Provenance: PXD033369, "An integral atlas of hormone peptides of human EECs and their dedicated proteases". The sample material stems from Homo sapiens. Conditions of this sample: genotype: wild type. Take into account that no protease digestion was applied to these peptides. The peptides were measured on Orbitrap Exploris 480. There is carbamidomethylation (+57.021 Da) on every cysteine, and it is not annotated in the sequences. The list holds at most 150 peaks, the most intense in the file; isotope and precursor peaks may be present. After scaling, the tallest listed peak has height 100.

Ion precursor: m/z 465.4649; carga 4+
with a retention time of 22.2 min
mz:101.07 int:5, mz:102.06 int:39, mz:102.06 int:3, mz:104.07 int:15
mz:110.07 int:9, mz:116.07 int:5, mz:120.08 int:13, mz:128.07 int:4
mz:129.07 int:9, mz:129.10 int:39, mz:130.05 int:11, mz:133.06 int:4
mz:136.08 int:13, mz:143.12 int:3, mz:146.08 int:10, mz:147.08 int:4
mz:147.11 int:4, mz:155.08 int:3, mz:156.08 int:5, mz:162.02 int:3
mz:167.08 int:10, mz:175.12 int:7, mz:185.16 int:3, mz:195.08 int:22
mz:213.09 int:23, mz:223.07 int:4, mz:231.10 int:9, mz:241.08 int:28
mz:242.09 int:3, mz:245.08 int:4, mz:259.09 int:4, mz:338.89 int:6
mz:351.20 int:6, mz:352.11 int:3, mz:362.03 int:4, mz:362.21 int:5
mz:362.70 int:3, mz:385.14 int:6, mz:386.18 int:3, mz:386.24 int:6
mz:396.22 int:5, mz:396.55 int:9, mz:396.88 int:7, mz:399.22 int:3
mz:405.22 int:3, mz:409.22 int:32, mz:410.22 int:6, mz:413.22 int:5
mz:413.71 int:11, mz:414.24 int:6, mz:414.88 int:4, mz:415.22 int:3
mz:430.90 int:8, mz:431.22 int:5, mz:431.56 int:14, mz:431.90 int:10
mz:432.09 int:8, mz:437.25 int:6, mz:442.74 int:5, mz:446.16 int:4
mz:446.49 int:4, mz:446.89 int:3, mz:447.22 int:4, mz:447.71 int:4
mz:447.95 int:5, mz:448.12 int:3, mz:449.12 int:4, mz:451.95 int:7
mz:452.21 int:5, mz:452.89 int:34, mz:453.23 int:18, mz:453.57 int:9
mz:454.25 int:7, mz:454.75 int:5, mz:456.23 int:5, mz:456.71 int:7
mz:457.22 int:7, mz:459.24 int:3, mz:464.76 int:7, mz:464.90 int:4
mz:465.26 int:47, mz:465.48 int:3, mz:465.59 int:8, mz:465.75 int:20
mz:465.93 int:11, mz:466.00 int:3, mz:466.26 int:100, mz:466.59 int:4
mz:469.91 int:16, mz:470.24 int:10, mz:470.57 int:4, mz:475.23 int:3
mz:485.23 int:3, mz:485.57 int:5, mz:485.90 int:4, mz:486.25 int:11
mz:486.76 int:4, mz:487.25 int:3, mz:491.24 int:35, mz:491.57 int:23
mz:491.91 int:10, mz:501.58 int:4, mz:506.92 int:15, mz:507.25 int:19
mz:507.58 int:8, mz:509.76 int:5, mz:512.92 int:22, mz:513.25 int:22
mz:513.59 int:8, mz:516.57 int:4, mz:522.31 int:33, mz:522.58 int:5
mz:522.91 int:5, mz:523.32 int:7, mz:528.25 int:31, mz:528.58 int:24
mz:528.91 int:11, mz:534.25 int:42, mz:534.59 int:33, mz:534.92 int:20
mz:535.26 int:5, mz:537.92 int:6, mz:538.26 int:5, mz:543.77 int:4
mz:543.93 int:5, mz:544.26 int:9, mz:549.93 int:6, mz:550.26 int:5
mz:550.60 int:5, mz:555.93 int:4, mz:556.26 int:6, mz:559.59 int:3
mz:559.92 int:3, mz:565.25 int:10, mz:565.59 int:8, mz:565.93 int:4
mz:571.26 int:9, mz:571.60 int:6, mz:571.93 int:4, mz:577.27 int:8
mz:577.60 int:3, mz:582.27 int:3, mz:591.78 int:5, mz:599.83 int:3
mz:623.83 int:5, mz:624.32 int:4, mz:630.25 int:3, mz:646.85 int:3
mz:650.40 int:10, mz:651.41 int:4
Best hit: EEEDNRDSSM(ox)KLSFR
How sure: very high
Elemental formula: C74H119N23O31S
Precursor error: +7.6 ppm
Explained intensity: 32%
Cleavages seen: 13 of 14
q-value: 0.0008
Protein: Chromogranin-A (CHGA, P10645)
Organism: Homo sapiens
Precursor neutral mass: 1857.830 Da
Residues whose order the peaks leave open: S13-F14
Peak assignments:
175.12  y1
409.22  y3
522.31  y4
650.40  y5
399.22  y6^2+
442.74  y7^2+
486.25  y8^2+
543.77  y9^2+
414.88  y10^3+
452.89  y11^3+
491.24  y12^3+
534.25  y13^3+
577.27  y14^3+
259.09  b2
454.25  y8-64^2+
241.08  b2-18
102.06  a1
231.10  a2
386.18  internal DNR
120.08  imm. F
242.09  b2-18 M+1
410.22  y3 M+1
453.23  y11^3+ M+1
453.57  y11^3+ M+2
454.75  y8-64^2+ M+1
486.76  y8^2+ M+1
491.57  y12^3+ M+1
491.91  y12^3+ M+2
534.59  y13^3+ M+1
534.92  y13^3+ M+2
535.26  y13^3+ M+3
577.60  y14^3+ M+1
651.41  y5 M+1